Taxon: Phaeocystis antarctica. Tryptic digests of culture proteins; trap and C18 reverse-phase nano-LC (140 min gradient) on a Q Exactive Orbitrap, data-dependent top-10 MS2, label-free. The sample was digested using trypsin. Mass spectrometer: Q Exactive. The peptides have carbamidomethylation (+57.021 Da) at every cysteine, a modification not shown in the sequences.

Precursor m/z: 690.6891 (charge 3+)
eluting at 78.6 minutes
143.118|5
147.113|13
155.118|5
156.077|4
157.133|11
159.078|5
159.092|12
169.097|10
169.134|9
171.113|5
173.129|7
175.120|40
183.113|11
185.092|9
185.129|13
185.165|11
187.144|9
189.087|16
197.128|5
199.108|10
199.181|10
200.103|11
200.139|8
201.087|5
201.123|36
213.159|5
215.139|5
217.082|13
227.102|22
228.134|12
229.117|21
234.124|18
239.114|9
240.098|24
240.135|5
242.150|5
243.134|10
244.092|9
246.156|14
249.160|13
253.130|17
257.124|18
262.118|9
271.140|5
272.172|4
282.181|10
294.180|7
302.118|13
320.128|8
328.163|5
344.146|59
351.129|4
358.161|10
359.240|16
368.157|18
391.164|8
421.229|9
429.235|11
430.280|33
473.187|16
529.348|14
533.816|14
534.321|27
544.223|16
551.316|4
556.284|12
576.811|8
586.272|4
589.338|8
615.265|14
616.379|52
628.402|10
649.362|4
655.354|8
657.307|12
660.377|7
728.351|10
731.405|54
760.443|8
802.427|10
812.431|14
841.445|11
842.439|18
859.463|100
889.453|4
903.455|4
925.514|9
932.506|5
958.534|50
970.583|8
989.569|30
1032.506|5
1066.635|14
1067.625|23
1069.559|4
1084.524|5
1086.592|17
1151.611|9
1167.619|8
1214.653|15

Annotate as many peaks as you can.
143.12 [int VA-CO] | 157.13 [int AL-CO] | 171.11 [int VA] | 175.12 [y1] | 185.13 [int AL] | 200.10 [int AQ] | 200.14 [int QV-CO] | 201.09 [int EA] | 201.12 [a2] | 215.14 [int IE-CO] | 228.13 [int QV] | 229.12 [b2] | 243.13 [int IE] | 244.09 [int QD] | 246.16 [y2] | 257.12 [int QQ] | 271.14 [int AAQ] | 328.16 [int AQQ] | 344.15 [b3] | 358.16 [int DIE] | 359.24 [y3] | 421.23 [y8-H2O²⁺] | 430.28 [y4] | 473.19 [int DDIE] | 529.35 [y5] | 586.27 [b5] | 616.38 [y6] | 657.31 [b6] | 728.35 [b7] | 731.41 [y7] | 841.45 [y8-H2O] | 842.44 [y8-NH3] | 859.46 [y8] | 958.53 [y9] | 1069.56 [y10-NH3] | 1086.59 [y10] | 1214.65 [y11]

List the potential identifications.
IDDIEAAQQQVQDSVALAR
Probability correct: 0.99

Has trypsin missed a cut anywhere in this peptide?
The peptide contains none.

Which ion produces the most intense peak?
For m/z 859.463, the assignment is y8: the last 8 residues (QDSVALAR), charge 1+.

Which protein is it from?
Histidinol dehydrogenase (PANT1444_LOCUS15203, A0A7S0F0K3), residues 409 to 427.

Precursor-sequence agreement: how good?
Referenced to the computed m/z of 690.6869, the error is +3.2 ppm.